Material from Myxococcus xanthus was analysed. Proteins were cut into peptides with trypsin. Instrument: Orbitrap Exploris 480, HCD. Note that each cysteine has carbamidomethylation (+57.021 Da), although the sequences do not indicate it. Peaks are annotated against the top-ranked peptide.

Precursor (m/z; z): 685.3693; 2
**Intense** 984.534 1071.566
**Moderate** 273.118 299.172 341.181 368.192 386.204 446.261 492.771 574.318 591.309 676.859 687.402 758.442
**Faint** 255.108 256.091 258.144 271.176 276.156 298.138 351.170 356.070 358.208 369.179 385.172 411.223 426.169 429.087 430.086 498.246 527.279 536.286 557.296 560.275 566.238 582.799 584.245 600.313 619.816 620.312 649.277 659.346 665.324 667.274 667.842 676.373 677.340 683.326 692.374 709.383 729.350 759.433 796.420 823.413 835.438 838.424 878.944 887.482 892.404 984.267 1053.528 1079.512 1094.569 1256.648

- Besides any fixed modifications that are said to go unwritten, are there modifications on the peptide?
  No, none to report.

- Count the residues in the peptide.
  The peptide is 13 residues long.

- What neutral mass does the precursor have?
  Multiplying (m/z − 1.00728) by 2 gives a neutral mass of 1368.724 Da.

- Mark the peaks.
  255.108	internal GQS-H2O
258.144	y2-H2O
271.176	a3
273.118	internal GQS
276.156	y2
298.138	internal PEA
299.172	b3
358.208	a4
368.192	b4-H2O
369.179	b4-NH3
385.172	internal SPEA
386.204	b4
411.223	internal PEAI
446.261	y4
492.771	y9^2
527.279	y10-H2O^2
536.286	y10^2
557.296	y5-NH3
574.318	y5
591.309	y11-H2O^2
600.313	y11^2
619.816	y12-H2O^2
620.312	y12-NH3^2
665.324	b7-H2O
676.859	precursor-NH3^2
683.326	b7
687.402	y6
758.442	y7
796.420	b8
887.482	y8
984.534	y9
1071.566	y10
1256.648	y12

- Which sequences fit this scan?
  LGQSPEAIQGIEK [99%]

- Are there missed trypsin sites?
  None.

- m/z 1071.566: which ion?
  m/z 1071.566 corresponds to y10, i.e. the last 10 residues (SPEAIQGIEK), charge 1+.